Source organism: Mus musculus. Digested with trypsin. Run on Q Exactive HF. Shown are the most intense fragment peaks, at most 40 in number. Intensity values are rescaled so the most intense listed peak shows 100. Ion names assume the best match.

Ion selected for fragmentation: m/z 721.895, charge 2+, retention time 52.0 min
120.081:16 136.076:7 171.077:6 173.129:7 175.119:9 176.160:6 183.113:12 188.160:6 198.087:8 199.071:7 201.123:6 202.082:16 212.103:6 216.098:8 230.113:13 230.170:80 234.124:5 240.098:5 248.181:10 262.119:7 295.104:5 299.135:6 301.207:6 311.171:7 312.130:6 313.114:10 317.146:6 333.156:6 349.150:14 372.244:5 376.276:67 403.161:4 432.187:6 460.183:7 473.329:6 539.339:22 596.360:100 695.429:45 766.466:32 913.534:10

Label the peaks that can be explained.
376.28	y1 +K[TMT6plex]
539.34	y2 +Y
596.36	y3 +G
695.43	y4 +V
766.47	y5 +A
913.53	y6 +F
201.12	b2 +VT
183.11	b2-H2O
311.17	b3-H2O
173.13	a2
198.09	internal QS-H2O
202.08	internal SN
212.10	internal TQ-H2O
216.10	internal QS
230.11	internal TQ
234.12	internal NF-CO
262.12	internal NF
299.14	internal TQS-H2O
317.15	internal TQS
333.16	internal NFA
349.15	internal SNF
120.08	F immonium
136.08	Y immonium
230.17	whole tag

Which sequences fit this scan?
VTQSNFAVGYK[TMT6plex]
Match probability: 99%

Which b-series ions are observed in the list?
b2.

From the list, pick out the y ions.
y1, y2, y3, y4, y5 and y6.